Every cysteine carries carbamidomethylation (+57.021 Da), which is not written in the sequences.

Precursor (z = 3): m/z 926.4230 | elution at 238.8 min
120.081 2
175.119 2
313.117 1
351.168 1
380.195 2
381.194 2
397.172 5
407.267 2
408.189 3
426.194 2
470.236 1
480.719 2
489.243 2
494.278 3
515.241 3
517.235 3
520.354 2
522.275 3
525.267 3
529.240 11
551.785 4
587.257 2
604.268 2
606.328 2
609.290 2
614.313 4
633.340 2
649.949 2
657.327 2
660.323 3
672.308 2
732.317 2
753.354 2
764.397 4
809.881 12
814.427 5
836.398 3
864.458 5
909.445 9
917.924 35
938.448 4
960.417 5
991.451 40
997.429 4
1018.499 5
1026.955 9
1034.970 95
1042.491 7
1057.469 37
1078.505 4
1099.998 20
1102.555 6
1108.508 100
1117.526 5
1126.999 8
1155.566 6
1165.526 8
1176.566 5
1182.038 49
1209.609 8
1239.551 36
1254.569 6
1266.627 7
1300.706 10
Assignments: y1 = 175.12, y8 = 1102.56, y8^2 = 551.79, y9^2 = 609.29, y12^2 = 809.88, y14^2 = 917.92, y15^2 = 991.45, y16^2 = 1034.97, y17^2 = 1108.51, y18^2 = 1182.04, y19^2 = 1239.55, y17-17^2 = 1100.00, b4-18 = 397.17, immonium F = 120.08
Peptide call: EGLDFFSFSENWTDEEREQQKR
Reliability: strong, 90%
Lower-ranked matches: none in contention
PTMs: none | Elemental formula: C121H173N33O43 | Calculated mass: 2776.2365 Da | Error: +3.8 ppm | Matched intensity: 63%

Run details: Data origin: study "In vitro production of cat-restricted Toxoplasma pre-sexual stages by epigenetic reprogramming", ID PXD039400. The study covers Homo sapiens and Toxoplasma gondii RH. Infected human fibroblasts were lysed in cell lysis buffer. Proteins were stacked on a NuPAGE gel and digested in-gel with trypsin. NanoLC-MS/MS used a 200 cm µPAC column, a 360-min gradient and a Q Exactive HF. The sample: strain: RH AP2XII-1 mAID / AP2XI-2 mAID; material: infected human foreskin fibroblast cells; genotype: AP2XII-1 and AP2XI-2 conditional double knockdown (auxin-inducible degron); treatment: indole-3-acetic acid (AP2 depletion); time: 48 h; medium: DMEM with 10% fetal bovine serum. The digestion used trypsin. Which instrument? Q Exactive HF.